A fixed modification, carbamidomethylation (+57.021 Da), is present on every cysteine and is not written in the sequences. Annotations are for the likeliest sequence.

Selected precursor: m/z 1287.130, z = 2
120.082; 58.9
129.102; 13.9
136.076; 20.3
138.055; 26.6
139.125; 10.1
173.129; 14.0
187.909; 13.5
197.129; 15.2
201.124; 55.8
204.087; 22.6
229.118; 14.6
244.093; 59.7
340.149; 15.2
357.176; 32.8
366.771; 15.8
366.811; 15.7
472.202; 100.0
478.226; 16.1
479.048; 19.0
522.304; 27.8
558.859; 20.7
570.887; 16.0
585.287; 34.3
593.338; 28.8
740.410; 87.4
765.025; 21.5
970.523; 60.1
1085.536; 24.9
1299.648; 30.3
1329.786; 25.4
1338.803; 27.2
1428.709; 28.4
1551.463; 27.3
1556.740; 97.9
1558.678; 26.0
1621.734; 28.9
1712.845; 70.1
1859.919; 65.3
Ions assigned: y4+ = 522.30; y5+ +A = 593.34; y6+ +F = 740.41; y8+ +MV = 970.52; y9+ +D = 1085.54; y11+ +DV = 1299.65; y13+ +EQ = 1556.74; y15+ +GV = 1712.85; y16+ +F = 1859.92; b2+ +DI = 229.12; b3+ +Q = 357.18; b4+ +D = 472.20; b5+ +L = 585.29; b3-NH3+ = 340.15; a2+ = 201.12; int. QD = 244.09; imm(F) = 120.08
Top hit: DIQDLKFGVEQDVDMVFASFIR at M+1
Confidence: 90%
Intensity explained: 67%
Organism: Homo sapiens

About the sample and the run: Sampled organism(s): Homo sapiens. The sample: strain: HEK293; material: cells; dose: 25 µg peptide. Proteins were proteolysed with trypsin. Ions fragmented via HCD.